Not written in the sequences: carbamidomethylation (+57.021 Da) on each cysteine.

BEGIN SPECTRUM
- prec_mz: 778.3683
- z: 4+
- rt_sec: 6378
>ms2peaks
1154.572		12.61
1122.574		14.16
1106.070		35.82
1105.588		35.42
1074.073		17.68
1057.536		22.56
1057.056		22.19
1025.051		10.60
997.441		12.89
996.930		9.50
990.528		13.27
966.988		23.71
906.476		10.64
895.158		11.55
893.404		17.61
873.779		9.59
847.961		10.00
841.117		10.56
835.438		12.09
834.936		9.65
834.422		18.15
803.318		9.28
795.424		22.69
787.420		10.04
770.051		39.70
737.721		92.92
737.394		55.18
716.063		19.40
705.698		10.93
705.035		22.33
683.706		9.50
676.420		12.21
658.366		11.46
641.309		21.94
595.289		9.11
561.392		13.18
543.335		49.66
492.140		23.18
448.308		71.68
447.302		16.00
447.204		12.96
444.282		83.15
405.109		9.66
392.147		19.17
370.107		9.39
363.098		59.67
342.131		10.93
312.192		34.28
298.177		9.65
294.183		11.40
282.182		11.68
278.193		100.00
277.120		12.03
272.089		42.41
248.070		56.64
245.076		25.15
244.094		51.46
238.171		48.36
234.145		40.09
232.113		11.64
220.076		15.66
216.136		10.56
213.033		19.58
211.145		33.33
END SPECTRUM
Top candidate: SCDEPLTPPPHSPTSM[Oxidation]LQLIHDPVS[Phospho]PR[Label:13C(6)]
ID confidence: 90%
Mods: oxidation on M16, phosphorylation on S25 and a heavy SILAC label on R27; Precursor mass error: +3.1 ppm; Bond coverage: 8 of 26
Annotated peaks:
220.076	a2
248.070	b2
278.193	y2
294.183	int. PLT-H2O
312.192	int. PLT
342.131	int. DEP
363.098	b3
405.109	int. CDE
447.204	y7++
492.140	b4
543.335	y5-H3PO4
641.309	y5
658.366	y6-H3PO4
770.051	y20+++
795.424	y7-H3PO4
803.318	b7
847.961	y15-H3PO4++
873.779	y23+++
893.404	y7
997.441	b9
1057.056	y19-H3PO4++
1105.588	y20-H3PO4++
1122.574	y20-CH4SO++
1154.572	y20++

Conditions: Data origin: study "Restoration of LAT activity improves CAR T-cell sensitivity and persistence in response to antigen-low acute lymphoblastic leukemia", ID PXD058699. Biological source: Homo sapiens. Sample details: strain: Jurkat (CD22BBz CAR clone) co-incubated with NALM6; material: cells; time: 15 min co-incubation; extract: phosphopeptides (TiO2 and Fe-NTA enrichment); fraction: high pH fraction 11. Digestion enzyme: trypsin. Fragment spectra were generated by HCD and measured on Q Exactive HF-X.